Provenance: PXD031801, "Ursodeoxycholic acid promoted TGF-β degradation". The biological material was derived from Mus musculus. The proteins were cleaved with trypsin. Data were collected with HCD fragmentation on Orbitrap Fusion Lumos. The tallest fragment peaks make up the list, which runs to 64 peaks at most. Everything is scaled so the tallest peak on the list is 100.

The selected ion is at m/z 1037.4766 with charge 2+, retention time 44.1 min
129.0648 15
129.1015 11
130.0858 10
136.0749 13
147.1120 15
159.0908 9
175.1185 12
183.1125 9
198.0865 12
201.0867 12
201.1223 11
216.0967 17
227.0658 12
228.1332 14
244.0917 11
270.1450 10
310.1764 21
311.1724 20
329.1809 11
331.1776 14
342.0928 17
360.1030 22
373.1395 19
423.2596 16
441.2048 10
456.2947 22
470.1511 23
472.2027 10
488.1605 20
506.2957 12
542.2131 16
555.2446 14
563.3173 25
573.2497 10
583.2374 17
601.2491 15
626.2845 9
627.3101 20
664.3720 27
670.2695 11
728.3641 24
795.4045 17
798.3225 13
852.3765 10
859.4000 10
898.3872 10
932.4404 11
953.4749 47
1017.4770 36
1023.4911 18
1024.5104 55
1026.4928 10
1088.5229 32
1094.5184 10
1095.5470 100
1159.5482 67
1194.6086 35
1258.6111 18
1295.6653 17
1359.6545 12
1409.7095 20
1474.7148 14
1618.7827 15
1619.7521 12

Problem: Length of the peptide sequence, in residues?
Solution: Length: 20 residues.

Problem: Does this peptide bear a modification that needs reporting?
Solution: Yes - oxidation on M17.

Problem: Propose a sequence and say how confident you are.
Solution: GAEDDLNTVAAGTMTGM(+15.99)LYK
Chance of being right: 98%

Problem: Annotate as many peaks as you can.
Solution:
147.1120  y1 +K
310.1764  y2 +Y
423.2596  y3 +L
627.3101  y5 +GM(+15.99)
728.3641  y6 +T
859.4000  y7 +M
1017.4770  y9 +GT
1088.5229  y10 +A
1159.5482  y11 +A
1258.6111  y12 +V
1359.6545  y13 +T
129.0648  b2 +GA
373.1395  b4 +ED
488.1605  b5 +D
601.2491  b6 +L
129.1015  y1-H2O
130.0858  y1-NH3
506.2957  y4-CH4SO
563.3173  y5-CH4SO
795.4045  y7-CH4SO
953.4749  y9-CH4SO
1024.5104  y10-CH4SO
1095.5470  y11-CH4SO
1295.6653  y13-CH4SO
1409.7095  y14-CH4SO
470.1511  b5-H2O
583.2374  b6-H2O
798.3225  b8-H2O
898.3872  b9-NH3
573.2497  a6
311.1724  internal-LNT-H2O
329.1809  internal-LNT
342.0928  internal-EDD-H2O
360.1030  internal-EDD
136.0749  immonium Y